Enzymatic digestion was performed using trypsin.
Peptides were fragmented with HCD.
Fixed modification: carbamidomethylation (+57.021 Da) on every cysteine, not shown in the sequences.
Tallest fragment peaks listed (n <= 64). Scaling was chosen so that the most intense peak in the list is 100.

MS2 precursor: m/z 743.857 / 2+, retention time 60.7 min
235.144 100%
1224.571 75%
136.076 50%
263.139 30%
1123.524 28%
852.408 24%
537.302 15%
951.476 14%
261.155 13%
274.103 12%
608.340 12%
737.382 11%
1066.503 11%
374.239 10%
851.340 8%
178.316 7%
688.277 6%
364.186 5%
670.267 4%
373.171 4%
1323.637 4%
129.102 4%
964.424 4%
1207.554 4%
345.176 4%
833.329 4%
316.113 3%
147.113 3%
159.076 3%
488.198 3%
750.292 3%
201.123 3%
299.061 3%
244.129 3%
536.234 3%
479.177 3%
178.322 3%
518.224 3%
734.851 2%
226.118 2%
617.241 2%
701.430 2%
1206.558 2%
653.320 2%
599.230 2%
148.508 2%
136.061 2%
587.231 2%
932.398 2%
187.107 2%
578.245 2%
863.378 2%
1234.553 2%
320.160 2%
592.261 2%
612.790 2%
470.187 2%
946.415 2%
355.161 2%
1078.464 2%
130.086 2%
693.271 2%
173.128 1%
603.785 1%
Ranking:
1) YVTGDVDEAYLNK - 0.99
Elemental formula: C66H99N15O24
Theoretical neutral mass: 1485.6987 Da
Explained intensity: 85%
Bonds covered: 12 of 12
Neutral mass: 1485.699 Da
Order not shown by the fragments: none
Assigned peaks: 129.10 (y1-H2O) | 130.09 (y1-NH3) | 136.08 (immonium Y) | 147.11 (y1) | 159.08 (int TG) | 173.13 (int VT-CO) | 201.12 (int VT) | 235.14 (a2) | 244.13 (y2-NH3) | 261.16 (y2) | 263.14 (b2) | 274.10 (int TGD) | 316.11 (int DEA) | 364.19 (b3) | 373.17 (int VTGD) | 374.24 (y3) | 479.18 (int DEAY) | 518.22 (b5-H2O) | 536.23 (b5) | 537.30 (y4) | 603.79 (y11-H2O++) | 608.34 (y5) | 612.79 (y11++) | 653.32 (y12-H2O++) | 734.85 (precursor-H2O++) | 737.38 (y6) | 852.41 (y7) | 932.40 (b9-H2O) | 951.48 (y8) | 1066.50 (y9) | 1123.52 (y10) | 1206.56 (y11-H2O) | 1207.55 (y11-NH3) | 1224.57 (y11) | 1323.64 (y12)